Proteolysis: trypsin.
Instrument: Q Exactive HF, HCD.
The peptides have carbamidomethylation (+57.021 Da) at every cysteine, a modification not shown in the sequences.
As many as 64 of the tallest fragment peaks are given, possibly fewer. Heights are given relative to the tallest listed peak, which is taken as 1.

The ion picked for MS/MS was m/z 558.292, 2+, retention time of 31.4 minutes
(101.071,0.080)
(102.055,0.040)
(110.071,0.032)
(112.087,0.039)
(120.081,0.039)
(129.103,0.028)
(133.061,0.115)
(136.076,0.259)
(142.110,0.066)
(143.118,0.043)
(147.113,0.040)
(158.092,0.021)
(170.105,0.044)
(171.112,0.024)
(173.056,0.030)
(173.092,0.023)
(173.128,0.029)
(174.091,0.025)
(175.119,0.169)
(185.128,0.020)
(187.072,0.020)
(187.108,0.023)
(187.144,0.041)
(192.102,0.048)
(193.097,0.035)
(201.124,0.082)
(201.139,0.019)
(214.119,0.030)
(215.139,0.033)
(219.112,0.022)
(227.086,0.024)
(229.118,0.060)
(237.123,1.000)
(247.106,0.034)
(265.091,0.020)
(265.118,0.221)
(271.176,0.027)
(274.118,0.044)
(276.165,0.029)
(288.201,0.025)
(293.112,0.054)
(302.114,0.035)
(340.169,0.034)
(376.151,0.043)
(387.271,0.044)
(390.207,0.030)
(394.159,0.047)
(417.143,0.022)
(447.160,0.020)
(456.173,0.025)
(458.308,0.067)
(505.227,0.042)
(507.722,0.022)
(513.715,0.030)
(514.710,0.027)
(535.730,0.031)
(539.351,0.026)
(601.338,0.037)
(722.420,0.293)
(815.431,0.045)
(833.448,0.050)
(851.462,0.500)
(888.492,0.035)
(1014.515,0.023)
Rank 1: TYEYTAVLR, probability 99%
PTMs: none
Molecular formula: C51H78N12O16
Calculated mass: 1114.5659 Da
Matched intensity: 66%
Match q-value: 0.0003
Measured neutral mass: 1114.569 Da
Order not fixed by the main ion series: T1-Y2, Y4-T5
Assigned peaks:
175.119	y1+ +R
288.201	y2+ +L
387.271	y3+ +V
458.308	y4+ +A
722.420	y6+ +YT
851.462	y7+ +E
265.118	b2+ +TY
394.159	b3+ +E
158.092	y1-NH3+
271.176	y2-NH3+
833.448	y7-H2O+
247.106	b2-H2O+
376.151	b3-H2O+
237.123	a2+
143.118	int AV-CO
171.112	int AV
173.092	int TA
293.112	int YE
456.173	int YEY
102.055	imm. E
112.087	imm. R-NH3
136.076	imm. Y